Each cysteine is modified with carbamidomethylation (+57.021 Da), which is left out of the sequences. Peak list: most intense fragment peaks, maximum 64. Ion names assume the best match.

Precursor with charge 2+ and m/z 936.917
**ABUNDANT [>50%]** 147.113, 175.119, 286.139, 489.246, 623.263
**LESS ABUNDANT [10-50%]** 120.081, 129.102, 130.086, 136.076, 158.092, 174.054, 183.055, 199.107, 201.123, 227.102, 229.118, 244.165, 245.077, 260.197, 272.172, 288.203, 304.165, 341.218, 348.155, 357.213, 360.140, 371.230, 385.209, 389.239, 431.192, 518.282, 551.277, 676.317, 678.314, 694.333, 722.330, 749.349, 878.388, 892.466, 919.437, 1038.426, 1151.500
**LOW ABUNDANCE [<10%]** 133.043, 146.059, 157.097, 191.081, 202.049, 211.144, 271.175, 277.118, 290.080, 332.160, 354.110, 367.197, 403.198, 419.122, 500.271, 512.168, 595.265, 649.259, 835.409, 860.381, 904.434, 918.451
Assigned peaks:
  147.113 y(1)
  260.197 y(2)
  389.239 y(3)
  518.282 y(4)
  678.314 y(5)
  749.349 y(6)
  878.388 y(7)
  1038.426 y(8)
  1151.500 y(9)
  229.118 b(2)
  286.139 b(3)
  385.209 b(4)
  623.263 b(6)
  722.330 b(7)
  835.409 b(8)
  129.102 y(1)-H2O
  130.086 y(1)-NH3
  371.230 y(3)-H2O
  500.271 y(4)-H2O
  860.381 y(7)-H2O
  367.197 b(4)-H2O
  201.123 a(2)
  357.213 a(4)
  595.265 a(6)
  694.333 a(7)
  157.097 int(GV)
  290.080 int(CE)
  419.122 int(CEE)
  133.043 immonium C(cam)
Assignment: DLGVVDVLCEACEELK + an aluminium ion in place of three protons (+23.958 Da) (site open)
Estimated confidence: highly likely
Neutral mass: 1871.819 Da

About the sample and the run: Species listed for the study: Spodoptera frugiperda and Trichoplusia ni. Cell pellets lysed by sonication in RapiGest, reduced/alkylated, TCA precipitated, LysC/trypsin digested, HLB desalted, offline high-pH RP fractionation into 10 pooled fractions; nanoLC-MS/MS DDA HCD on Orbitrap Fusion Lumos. The sample: strain: Sf21; material: cells; extract: tryptic peptides, high pH reversed-phase prefractionated; method: MaxQuant Andromeda peak list, HCD FTMS. The protease here was trypsin. Note that fragments of known charge are reported as if singly charged.